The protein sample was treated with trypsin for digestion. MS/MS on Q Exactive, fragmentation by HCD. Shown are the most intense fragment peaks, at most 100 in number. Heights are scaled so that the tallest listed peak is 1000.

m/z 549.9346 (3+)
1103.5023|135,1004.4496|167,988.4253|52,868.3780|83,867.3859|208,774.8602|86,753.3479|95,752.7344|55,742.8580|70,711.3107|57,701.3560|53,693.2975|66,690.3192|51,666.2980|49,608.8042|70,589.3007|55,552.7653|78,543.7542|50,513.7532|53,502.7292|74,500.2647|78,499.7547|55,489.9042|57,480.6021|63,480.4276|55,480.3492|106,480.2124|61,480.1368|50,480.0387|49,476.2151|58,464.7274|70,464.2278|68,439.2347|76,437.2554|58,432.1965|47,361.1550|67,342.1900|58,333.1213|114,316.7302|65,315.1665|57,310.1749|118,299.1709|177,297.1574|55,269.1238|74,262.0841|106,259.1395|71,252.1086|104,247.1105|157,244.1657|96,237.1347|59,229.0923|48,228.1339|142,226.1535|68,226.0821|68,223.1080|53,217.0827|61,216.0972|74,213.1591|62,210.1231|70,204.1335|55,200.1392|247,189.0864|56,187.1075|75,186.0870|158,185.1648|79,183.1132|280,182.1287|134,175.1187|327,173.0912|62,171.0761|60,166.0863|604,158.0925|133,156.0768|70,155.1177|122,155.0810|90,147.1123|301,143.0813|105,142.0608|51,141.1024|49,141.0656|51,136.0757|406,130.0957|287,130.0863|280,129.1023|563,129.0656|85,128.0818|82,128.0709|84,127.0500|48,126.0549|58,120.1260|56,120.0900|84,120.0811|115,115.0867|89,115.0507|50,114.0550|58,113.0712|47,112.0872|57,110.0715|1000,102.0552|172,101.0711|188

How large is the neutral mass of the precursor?
1646.782 Da; that is (m/z − 1.00728) times 3.

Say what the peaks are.
y1+ = 147.1123, y2+ = 310.1749, y6+ = 753.3479, y7+ = 867.3859, y8+ = 1004.4496, y8++ = 502.7292, y10++ = 608.8042, y13++ = 774.8602, b2+ = 247.1105, b3+ = 361.1550, y1-H2O+ = 129.1023, y1-NH3+ = 130.0863, y9-NH3++ = 543.7542, y13-CH4SO++ = 742.8580, b2-CH4SO+ = 183.1132, internal NAI = 299.1709, internal M(ox)NA = 333.1213, immonium H = 110.0715, immonium Y = 136.0757

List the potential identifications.
VM(ox)NAIVHNNNNTYK
ID confidence: very strong

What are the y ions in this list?
y1, y2, y6, y7, y8, y10 and y13.

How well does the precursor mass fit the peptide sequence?
The mass error is -0.9 ppm, as the calculated m/z is 549.9351.

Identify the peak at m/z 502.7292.
m/z 502.7292: y8++, the last 8 residues (HNNNNTYK), charge 2+.